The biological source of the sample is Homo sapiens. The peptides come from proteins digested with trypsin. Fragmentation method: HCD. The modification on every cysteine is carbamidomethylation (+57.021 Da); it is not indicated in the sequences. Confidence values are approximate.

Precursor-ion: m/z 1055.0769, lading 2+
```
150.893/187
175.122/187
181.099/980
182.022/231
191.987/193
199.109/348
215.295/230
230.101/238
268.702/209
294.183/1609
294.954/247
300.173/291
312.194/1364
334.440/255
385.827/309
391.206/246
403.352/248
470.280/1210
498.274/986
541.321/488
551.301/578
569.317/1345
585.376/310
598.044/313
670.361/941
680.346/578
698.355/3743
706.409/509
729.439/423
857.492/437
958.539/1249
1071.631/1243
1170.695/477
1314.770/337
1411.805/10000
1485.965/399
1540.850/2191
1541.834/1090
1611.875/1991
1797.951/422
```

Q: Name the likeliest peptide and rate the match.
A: PTLWAEPGSVITQGSPVTLR, almost certain

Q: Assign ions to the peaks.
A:
175.122	y1
181.099	b2-H2O
199.109	b2
294.183	b3-H2O
300.173	int LW
312.194	b3
470.280	a4
498.274	b4
541.321	a5
551.301	b5-H2O
569.317	b5
585.376	y5
670.361	a6
680.346	b6-H2O
698.355	b6
706.409	y14^2
729.439	y7
857.492	y8
958.539	y9
1071.631	y10
1170.695	y11
1314.770	y13
1411.805	y14
1540.850	y15
1611.875	y16
1797.951	y17

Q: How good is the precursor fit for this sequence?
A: Referenced to the computed m/z of 1055.0706, the error is +6.0 ppm.

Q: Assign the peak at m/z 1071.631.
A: m/z 1071.631 is assigned as y10, that is, the last 10 residues (ITQGSPVTLR), charge 1+.